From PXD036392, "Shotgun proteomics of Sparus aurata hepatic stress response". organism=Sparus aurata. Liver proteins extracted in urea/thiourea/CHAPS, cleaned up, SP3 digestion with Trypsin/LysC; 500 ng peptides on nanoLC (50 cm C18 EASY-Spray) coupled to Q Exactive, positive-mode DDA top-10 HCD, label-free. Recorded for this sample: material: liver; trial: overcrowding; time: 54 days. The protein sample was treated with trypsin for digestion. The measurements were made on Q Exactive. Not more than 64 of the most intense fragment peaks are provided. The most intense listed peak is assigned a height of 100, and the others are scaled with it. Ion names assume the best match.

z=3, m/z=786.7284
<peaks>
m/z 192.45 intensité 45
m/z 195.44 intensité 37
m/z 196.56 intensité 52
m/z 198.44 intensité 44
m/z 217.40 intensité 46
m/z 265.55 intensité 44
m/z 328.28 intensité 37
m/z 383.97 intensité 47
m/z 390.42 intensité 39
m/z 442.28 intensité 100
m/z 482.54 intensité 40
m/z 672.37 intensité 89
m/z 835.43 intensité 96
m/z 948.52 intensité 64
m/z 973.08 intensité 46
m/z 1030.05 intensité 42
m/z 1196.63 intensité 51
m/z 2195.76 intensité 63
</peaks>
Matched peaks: 442.28 = y4, 672.37 = y6, 835.43 = y7, 948.52 = y8, 1196.63 = y10
Sequence: GIGGEVTPHQDATFLYTEPLGR (tentative)
Observed mass: 2357.163 Da